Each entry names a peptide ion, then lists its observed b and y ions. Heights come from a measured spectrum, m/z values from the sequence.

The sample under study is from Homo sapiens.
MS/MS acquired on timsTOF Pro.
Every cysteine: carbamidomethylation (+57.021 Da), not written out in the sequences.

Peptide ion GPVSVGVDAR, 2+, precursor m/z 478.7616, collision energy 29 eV
246.156 : 229 = y2
254.150 : 149 = b3
341.182 : 166 = b4
361.183 : 218 = y3
460.251 : 261 = y4
497.272 : 274 = b6
517.273 : 747 = y5
616.341 : 430 = y6
703.373 : 999 = y7
711.367 : 43 = b8
782.404 : 97 = b9
802.442 : 239 = y8
899.495 : 117 = y9

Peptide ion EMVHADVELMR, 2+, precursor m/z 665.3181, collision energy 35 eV
261.090 : 96 = b2
306.159 : 185 = y2
419.243 : 495 = y3
497.218 : 209 = b4
548.286 : 88 = y4
568.255 : 128 = b5
647.354 : 241 = y5
683.282 : 106 = b6
762.381 : 632 = y6
782.350 : 126 = b7
833.419 : 999 = y7
911.393 : 66 = b8
970.477 : 706 = y8
1024.477 : 102 = b9
1069.546 : 271 = y9
1155.517 : 134 = b10

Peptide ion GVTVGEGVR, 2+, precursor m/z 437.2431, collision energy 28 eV
274.187 : 138 = y2
331.209 : 101 = y3
414.235 : 178 = b5
460.251 : 210 = y4
517.273 : 685 = y5
616.341 : 483 = y6
699.367 : 208 = b8
717.389 : 999 = y7

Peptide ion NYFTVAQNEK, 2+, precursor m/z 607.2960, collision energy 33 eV
278.114 : 539 = b2
390.198 : 226 = y3
425.182 : 358 = b3
518.257 : 210 = y4
526.230 : 781 = b4
589.294 : 448 = y5
688.362 : 317 = y6
789.410 : 999 = y7
824.394 : 189 = b7
936.479 : 719 = y8
938.437 : 292 = b8
1099.542 : 197 = y9

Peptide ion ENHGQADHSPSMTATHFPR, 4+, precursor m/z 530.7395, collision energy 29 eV
419.240 : 571 = y3
445.181 : 888 = b8^2
488.697 : 619 = b9^2
556.299 : 999 = y4
566.232 : 328 = b5
572.782 : 639 = y10^2
616.298 : 671 = y11^2
637.269 : 507 = b6
657.347 : 486 = y5
684.828 : 756 = y12^2
728.384 : 206 = y6
752.296 : 587 = b7
829.432 : 428 = y7
960.472 : 481 = y8
976.387 : 375 = b9
1047.504 : 476 = y9

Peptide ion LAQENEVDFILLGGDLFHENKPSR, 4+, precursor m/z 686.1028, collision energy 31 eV
313.187 : 196 = b3
359.204 : 213 = y3
556.273 : 246 = b5
564.301 : 274 = y9^2
601.342 : 156 = y5
650.326 : 293 = y11^2
678.836 : 999 = y12^2
685.315 : 184 = b6
730.384 : 215 = y6
735.378 : 288 = y13^2
784.384 : 328 = b7
791.920 : 350 = y14^2
867.443 : 201 = y7
899.411 : 213 = b8
979.510 : 99 = y17^2
1046.479 : 187 = b9
1159.563 : 165 = b10
1242.623 : 97 = y10
1272.647 : 158 = b11